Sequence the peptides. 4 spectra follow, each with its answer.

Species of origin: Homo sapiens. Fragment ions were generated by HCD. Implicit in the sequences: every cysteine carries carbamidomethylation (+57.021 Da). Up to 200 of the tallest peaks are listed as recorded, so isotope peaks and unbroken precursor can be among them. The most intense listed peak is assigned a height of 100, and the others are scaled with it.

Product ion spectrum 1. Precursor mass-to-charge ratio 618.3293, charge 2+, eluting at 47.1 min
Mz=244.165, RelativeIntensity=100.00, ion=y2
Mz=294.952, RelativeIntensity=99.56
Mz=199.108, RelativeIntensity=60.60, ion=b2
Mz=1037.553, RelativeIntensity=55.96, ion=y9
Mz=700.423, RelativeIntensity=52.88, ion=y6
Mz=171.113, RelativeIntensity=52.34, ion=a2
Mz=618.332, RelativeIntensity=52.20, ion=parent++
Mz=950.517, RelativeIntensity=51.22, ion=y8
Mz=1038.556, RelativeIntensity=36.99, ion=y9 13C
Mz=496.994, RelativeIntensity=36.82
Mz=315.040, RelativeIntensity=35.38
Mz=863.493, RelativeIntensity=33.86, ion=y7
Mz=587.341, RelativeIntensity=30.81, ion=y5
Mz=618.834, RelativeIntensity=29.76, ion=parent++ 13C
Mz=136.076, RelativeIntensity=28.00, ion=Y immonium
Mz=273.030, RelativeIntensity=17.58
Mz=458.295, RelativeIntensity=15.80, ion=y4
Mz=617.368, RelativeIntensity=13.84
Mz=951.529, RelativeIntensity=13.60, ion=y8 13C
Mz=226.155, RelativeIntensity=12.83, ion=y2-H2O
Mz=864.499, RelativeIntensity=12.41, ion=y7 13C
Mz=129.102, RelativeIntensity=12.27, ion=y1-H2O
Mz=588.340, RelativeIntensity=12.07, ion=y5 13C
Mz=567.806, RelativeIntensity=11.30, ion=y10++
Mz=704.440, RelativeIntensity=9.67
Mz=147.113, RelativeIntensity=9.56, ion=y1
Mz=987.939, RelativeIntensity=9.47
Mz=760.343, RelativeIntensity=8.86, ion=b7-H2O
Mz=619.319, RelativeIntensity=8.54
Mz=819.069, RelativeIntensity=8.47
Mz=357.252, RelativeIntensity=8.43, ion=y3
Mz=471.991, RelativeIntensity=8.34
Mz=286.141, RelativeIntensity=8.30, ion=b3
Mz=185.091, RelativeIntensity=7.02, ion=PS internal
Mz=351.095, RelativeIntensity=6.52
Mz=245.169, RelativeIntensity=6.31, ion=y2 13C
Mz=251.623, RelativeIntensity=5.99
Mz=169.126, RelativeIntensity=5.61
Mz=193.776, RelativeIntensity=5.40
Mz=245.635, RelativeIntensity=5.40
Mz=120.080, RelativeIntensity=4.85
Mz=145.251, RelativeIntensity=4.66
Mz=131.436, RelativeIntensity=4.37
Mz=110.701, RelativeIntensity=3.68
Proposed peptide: TPSSYIETLPK - 0.99
Mods: none; Precursor neutral mass: 1234.644 Da

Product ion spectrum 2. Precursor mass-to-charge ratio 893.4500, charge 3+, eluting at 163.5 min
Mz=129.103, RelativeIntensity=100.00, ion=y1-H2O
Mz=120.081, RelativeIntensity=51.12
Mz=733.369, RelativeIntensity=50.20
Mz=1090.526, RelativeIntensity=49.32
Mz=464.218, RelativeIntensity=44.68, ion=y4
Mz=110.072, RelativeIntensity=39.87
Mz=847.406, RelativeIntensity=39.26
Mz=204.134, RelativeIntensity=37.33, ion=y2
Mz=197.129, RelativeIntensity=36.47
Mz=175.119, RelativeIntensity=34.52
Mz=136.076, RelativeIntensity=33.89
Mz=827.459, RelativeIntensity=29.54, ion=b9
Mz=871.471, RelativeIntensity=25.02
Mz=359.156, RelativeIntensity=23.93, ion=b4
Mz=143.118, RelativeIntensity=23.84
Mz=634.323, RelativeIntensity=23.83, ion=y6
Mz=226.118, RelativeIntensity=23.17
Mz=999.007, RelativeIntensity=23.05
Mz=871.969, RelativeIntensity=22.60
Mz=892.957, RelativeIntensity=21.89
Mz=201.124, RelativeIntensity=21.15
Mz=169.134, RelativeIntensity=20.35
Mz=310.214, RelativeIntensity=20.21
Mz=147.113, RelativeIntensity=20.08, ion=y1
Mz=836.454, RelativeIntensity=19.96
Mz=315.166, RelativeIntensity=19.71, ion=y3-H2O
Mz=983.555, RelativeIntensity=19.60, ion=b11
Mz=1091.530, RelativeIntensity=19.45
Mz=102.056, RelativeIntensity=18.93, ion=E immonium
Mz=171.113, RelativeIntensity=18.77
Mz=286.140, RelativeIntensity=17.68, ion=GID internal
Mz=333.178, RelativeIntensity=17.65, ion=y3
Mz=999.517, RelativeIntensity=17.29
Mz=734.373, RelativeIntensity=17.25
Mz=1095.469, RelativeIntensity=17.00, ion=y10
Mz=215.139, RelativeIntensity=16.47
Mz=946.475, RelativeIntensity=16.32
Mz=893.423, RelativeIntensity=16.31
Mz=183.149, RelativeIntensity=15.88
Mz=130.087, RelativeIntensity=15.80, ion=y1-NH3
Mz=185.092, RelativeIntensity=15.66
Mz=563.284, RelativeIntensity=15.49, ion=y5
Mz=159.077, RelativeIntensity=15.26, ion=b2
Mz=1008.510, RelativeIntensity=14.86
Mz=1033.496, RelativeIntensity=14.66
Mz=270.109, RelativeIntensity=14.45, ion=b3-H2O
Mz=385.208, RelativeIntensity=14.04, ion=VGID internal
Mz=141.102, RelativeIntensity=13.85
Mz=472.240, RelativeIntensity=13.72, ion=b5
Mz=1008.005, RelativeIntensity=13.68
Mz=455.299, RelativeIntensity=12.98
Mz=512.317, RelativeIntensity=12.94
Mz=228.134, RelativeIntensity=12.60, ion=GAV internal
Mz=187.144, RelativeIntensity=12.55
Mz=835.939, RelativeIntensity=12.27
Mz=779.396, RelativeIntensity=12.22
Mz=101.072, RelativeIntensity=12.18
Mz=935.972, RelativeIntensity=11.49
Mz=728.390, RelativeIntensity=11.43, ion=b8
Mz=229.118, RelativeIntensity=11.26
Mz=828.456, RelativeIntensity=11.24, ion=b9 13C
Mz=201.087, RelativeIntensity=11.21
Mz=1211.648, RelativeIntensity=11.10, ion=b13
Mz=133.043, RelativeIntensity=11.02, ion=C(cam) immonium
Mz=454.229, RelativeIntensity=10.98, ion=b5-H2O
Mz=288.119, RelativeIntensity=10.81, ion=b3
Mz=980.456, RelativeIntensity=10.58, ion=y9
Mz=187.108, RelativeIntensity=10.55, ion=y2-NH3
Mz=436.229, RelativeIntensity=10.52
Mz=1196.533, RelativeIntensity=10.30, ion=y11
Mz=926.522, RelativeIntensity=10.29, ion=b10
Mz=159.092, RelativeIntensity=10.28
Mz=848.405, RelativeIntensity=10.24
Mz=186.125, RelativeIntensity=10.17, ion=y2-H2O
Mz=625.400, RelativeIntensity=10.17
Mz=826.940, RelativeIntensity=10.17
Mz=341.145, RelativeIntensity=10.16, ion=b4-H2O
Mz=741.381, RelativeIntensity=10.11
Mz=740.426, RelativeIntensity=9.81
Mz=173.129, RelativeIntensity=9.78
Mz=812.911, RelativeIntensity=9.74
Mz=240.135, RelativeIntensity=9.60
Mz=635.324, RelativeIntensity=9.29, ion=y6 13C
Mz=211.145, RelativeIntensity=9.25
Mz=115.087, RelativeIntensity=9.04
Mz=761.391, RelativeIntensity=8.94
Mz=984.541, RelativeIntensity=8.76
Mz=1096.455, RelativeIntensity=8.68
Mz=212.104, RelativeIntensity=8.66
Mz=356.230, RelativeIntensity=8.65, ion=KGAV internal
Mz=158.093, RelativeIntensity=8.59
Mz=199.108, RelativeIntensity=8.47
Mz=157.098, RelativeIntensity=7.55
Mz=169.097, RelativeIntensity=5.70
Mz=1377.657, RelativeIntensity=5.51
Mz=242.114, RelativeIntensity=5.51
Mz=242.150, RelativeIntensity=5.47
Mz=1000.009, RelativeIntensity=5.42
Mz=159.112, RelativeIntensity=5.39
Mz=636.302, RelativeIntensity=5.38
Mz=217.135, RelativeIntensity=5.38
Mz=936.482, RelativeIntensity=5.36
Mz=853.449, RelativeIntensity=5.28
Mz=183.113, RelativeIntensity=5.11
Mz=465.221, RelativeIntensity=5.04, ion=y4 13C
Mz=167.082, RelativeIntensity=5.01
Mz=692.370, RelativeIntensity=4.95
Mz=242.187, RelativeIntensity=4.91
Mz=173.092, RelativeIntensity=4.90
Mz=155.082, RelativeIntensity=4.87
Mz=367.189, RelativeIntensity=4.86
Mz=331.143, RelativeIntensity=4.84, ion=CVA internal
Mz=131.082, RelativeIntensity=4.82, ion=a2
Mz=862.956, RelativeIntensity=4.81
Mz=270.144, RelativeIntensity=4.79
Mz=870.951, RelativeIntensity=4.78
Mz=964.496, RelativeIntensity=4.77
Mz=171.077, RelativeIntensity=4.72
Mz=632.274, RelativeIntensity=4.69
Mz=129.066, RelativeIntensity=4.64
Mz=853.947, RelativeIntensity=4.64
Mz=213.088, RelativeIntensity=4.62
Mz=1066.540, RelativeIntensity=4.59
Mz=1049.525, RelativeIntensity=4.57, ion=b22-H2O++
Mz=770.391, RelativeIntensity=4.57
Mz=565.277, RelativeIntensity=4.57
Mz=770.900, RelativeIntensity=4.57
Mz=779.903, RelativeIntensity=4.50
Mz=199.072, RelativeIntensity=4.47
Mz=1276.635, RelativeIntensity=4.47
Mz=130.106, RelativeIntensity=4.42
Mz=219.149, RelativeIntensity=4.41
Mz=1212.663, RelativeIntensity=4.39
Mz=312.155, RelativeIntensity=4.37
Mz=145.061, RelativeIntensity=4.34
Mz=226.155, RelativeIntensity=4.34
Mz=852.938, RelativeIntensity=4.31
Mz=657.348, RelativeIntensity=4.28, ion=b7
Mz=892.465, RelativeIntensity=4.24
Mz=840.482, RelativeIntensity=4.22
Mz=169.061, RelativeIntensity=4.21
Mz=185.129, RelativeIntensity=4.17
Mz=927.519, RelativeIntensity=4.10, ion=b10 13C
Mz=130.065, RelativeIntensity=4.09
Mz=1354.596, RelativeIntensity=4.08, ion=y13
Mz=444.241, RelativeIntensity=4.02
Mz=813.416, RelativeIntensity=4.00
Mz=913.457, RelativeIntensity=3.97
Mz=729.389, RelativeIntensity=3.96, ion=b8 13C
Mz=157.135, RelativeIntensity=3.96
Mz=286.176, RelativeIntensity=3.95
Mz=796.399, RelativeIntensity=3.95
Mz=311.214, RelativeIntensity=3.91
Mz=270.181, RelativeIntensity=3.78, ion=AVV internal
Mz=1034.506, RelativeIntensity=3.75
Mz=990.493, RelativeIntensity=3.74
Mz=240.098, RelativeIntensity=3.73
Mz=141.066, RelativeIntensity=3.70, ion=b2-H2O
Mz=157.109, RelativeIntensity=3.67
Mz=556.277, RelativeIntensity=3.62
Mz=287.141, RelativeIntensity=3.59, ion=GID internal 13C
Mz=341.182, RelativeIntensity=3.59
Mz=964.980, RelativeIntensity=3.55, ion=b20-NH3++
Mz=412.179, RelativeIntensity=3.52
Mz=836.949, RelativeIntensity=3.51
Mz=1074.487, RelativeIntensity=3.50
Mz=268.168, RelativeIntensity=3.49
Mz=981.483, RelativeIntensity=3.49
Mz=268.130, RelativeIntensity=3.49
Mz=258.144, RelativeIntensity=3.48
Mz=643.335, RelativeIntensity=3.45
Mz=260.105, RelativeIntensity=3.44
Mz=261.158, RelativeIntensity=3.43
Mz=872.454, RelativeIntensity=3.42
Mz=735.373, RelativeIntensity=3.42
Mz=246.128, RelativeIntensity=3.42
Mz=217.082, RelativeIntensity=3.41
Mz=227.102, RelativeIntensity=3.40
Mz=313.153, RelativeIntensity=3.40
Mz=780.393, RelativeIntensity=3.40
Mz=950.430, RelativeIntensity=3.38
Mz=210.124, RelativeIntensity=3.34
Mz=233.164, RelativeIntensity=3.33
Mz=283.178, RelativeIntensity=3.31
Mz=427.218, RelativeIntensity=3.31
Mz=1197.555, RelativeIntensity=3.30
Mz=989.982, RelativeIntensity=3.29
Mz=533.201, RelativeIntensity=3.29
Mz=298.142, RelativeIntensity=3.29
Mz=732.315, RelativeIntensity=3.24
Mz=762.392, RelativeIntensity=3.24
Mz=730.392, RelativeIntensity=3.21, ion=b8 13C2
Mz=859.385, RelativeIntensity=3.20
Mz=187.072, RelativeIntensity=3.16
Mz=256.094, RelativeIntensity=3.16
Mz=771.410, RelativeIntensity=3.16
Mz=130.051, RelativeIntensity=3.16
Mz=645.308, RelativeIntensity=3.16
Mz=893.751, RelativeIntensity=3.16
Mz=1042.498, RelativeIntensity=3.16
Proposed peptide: ASEAIKGAVVGIDLGTTN[+0.9840]SCVAVMEGK - 0.99
Mods: deamidation on N18; Precursor neutral mass: 2677.328 Da

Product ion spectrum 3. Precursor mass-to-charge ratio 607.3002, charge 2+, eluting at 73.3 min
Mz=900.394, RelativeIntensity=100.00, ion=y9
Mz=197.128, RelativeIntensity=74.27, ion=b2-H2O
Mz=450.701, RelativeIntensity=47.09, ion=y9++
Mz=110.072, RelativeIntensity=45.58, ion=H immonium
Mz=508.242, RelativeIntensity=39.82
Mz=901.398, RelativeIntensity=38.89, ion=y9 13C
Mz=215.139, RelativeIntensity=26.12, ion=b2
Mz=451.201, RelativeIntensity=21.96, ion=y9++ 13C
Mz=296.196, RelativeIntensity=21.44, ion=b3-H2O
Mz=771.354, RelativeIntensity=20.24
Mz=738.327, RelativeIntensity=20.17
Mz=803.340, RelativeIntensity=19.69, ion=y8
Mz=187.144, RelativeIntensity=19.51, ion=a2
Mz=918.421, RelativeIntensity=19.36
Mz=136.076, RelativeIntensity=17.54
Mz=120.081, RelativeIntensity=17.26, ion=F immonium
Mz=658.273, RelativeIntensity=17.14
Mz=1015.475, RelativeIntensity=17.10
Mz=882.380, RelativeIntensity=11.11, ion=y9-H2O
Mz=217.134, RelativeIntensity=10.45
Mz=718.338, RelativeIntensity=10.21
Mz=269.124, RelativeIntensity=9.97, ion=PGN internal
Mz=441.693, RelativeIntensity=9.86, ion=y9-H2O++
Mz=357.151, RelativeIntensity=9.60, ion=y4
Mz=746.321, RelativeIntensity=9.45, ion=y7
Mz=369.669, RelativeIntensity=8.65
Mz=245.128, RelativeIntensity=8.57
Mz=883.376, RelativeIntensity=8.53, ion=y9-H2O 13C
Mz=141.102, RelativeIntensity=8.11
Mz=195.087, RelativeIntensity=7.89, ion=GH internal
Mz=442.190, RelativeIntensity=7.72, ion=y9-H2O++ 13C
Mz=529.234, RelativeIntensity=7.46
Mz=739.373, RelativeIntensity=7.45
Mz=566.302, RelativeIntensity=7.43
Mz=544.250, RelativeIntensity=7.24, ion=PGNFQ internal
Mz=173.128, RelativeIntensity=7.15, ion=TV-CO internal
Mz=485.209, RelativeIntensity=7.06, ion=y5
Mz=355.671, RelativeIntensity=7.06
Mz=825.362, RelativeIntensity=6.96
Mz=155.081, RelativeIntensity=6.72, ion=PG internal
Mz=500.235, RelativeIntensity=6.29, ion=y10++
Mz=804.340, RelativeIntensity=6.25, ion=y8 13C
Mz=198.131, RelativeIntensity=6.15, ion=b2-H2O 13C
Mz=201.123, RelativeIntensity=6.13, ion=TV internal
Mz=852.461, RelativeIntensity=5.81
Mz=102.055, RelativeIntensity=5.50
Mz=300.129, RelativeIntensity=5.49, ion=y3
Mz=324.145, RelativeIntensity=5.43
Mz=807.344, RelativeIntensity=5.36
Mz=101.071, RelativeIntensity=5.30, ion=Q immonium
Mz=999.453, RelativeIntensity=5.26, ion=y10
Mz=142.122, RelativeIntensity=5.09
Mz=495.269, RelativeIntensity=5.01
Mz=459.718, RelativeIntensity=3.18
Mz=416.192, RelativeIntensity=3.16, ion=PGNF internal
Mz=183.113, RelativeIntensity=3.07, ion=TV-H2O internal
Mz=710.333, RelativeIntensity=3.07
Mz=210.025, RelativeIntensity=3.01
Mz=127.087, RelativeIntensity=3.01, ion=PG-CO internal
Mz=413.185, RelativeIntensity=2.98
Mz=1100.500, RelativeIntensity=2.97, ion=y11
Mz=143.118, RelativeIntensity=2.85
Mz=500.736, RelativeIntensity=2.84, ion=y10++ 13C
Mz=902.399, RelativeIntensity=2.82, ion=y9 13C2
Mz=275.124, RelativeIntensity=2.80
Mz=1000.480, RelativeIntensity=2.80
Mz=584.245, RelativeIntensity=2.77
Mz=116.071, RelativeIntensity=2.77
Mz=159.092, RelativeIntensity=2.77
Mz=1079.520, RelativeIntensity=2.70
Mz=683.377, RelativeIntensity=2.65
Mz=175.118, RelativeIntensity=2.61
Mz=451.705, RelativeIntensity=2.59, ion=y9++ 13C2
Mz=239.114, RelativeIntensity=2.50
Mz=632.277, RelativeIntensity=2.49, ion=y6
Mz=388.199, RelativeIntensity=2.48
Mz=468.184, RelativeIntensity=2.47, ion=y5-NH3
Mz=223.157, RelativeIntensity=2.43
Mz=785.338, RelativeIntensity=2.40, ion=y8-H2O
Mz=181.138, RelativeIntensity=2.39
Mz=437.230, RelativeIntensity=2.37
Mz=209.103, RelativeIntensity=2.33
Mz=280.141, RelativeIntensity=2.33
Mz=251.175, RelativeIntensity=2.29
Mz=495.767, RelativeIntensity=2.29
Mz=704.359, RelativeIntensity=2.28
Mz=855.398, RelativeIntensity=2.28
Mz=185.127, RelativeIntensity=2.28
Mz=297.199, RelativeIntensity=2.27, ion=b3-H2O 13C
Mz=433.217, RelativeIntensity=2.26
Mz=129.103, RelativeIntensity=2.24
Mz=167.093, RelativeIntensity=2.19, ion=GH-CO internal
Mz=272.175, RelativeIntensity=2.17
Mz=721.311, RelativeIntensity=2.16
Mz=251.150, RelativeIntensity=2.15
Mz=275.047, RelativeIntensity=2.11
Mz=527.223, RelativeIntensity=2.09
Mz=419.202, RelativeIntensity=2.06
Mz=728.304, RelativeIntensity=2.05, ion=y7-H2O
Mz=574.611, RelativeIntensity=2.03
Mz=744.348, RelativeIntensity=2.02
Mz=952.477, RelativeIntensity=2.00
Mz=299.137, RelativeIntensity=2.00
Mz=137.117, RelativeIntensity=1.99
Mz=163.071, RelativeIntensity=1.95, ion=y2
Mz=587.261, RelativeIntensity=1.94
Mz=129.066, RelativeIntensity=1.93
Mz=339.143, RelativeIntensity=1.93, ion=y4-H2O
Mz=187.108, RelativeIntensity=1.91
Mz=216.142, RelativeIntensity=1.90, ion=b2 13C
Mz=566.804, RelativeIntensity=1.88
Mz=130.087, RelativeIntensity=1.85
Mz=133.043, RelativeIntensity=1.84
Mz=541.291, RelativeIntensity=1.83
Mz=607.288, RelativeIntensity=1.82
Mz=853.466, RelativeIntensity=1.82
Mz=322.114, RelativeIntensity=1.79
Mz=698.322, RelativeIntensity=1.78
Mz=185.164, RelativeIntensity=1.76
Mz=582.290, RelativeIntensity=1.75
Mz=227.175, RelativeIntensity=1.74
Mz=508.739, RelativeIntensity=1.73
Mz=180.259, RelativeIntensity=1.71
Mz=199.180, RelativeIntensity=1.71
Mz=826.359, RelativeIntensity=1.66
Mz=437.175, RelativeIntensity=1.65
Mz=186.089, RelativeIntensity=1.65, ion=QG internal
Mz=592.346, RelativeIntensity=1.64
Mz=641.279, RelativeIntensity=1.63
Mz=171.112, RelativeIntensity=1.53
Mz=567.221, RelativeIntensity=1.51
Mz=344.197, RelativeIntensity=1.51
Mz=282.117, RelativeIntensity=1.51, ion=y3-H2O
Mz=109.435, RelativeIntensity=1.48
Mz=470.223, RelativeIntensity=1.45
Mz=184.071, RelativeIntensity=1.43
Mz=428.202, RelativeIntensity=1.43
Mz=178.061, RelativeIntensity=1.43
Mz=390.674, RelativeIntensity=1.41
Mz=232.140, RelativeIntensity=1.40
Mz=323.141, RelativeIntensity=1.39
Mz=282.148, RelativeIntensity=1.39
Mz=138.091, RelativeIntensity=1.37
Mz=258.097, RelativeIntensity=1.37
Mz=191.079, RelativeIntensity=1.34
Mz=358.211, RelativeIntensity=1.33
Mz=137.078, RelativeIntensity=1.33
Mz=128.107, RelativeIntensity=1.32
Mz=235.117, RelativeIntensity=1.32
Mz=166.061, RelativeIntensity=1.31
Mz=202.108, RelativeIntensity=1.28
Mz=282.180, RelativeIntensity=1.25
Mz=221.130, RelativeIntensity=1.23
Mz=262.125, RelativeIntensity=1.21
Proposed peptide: ITVPGNFQGHSG - 0.99
Mods: none; Precursor neutral mass: 1212.586 Da

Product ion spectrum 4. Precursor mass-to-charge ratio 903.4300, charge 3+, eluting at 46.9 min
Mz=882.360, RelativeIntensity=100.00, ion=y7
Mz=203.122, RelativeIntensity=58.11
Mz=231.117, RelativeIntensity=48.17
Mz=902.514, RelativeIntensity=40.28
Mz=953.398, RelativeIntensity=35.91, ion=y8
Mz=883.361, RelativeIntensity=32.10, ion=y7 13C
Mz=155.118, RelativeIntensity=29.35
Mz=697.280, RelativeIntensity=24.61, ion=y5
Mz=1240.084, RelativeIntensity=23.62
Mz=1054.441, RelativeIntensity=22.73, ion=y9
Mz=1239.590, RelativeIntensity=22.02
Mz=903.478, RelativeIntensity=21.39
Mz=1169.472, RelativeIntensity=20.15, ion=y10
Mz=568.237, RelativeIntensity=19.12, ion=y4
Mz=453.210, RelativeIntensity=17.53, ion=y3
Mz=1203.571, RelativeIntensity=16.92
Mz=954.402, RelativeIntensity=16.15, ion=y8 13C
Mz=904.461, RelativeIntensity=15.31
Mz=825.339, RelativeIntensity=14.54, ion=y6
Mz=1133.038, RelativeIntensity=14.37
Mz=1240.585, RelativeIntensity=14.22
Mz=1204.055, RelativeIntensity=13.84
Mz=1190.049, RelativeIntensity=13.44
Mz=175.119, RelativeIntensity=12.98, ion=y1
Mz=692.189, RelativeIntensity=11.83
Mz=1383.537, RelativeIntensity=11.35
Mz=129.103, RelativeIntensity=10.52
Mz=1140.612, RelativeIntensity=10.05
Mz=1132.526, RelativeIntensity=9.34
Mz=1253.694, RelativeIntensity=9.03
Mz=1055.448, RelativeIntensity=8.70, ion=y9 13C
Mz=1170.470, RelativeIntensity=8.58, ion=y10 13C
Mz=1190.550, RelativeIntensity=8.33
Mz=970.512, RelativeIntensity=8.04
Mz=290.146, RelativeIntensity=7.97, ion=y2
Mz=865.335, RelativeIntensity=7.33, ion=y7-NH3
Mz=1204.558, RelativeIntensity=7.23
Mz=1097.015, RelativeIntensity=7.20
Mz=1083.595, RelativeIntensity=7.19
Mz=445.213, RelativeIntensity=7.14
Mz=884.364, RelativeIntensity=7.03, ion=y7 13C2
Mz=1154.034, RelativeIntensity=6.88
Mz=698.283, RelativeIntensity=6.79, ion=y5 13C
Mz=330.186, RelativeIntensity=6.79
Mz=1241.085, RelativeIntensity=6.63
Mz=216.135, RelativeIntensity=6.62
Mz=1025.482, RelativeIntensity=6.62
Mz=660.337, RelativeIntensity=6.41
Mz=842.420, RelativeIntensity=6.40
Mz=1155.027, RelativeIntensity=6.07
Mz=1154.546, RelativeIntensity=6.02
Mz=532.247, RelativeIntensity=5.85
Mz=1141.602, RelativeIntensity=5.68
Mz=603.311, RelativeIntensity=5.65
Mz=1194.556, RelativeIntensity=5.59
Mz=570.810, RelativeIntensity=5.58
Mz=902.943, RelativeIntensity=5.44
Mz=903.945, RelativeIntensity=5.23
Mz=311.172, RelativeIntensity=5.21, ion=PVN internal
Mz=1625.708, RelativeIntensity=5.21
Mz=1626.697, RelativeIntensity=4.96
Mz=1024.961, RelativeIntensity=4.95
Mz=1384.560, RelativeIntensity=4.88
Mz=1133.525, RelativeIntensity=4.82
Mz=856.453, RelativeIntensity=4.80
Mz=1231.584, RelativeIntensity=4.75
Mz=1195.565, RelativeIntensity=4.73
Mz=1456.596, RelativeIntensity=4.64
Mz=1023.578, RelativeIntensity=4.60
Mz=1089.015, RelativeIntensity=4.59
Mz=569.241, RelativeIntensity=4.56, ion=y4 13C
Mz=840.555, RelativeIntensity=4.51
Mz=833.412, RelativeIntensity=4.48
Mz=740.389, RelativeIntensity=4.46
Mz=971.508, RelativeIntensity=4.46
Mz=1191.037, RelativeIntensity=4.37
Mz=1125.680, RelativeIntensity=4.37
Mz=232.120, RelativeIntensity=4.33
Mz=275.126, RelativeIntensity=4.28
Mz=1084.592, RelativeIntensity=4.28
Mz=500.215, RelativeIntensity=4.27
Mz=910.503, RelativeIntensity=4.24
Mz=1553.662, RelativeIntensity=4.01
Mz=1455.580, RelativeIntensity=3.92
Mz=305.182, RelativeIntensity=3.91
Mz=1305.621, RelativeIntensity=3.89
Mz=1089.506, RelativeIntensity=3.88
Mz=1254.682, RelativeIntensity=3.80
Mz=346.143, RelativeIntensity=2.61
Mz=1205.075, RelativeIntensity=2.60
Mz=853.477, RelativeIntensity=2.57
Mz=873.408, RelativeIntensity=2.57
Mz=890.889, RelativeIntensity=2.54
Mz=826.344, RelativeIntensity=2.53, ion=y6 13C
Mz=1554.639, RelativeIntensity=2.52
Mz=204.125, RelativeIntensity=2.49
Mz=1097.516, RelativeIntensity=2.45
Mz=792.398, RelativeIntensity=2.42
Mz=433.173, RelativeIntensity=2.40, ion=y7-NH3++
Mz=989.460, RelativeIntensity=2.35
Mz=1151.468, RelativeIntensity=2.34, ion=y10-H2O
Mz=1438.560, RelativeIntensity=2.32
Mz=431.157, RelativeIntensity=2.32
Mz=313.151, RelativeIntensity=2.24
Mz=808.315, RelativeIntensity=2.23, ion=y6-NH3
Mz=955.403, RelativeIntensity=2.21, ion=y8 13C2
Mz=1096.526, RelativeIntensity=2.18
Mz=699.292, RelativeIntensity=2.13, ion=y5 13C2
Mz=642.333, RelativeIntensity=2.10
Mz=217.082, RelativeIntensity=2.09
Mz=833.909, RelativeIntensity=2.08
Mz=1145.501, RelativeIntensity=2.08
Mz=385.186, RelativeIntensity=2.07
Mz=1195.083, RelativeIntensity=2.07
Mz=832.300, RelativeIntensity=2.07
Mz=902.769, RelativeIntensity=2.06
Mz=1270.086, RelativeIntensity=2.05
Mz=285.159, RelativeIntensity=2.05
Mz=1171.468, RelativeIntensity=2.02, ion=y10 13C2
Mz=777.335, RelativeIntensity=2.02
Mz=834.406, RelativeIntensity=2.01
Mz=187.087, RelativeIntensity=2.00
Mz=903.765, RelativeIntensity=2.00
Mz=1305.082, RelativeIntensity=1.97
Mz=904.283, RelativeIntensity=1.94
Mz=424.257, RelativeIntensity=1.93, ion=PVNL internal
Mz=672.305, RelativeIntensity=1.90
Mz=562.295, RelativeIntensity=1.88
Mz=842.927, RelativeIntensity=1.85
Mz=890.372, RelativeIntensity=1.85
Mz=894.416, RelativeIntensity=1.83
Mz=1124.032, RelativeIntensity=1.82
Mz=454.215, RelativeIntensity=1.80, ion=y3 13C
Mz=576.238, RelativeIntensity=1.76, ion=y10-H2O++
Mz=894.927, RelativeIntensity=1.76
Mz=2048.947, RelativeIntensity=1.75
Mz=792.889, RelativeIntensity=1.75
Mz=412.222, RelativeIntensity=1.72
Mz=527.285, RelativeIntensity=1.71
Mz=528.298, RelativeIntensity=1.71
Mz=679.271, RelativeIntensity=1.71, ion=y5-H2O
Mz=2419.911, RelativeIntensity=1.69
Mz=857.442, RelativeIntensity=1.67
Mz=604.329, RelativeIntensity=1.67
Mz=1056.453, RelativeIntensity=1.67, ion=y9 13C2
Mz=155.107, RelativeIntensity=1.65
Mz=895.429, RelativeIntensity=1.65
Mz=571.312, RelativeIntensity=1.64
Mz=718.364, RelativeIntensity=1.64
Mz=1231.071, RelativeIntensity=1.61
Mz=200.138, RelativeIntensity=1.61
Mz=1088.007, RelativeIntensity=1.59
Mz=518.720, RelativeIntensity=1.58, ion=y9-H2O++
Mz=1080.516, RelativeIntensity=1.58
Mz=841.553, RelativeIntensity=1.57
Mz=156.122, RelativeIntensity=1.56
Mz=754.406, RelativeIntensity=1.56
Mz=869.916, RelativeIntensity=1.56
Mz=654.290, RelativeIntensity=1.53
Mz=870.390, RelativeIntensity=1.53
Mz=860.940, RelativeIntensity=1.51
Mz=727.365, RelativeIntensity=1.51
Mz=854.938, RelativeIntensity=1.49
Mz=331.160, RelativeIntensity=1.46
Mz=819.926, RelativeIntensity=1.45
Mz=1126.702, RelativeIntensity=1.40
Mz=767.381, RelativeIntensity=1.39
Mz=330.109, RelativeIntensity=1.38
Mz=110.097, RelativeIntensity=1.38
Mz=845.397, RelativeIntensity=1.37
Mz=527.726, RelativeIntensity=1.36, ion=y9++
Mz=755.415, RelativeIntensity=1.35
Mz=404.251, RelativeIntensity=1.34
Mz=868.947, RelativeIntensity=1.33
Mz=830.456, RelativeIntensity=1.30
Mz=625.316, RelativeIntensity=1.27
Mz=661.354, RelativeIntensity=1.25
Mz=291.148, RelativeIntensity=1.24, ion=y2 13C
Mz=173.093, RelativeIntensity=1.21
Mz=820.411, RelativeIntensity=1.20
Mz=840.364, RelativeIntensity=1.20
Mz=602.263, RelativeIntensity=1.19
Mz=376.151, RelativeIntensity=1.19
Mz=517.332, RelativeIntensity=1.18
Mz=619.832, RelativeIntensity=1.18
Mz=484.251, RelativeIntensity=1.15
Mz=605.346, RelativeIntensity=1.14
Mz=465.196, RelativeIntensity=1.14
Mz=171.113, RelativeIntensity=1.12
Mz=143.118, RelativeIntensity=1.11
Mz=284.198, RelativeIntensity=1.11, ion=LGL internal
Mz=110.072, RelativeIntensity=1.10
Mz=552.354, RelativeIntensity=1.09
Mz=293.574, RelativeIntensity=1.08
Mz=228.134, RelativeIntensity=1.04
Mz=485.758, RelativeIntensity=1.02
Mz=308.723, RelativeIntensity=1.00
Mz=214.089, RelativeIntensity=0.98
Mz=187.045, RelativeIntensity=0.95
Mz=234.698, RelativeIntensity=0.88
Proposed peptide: NVM[+15.9949]VDGKPVNLGLWDTAGQEDYDR - 0.85 / something else - 0.15
Mods: oxidation on M3; Precursor neutral mass: 2707.268 Da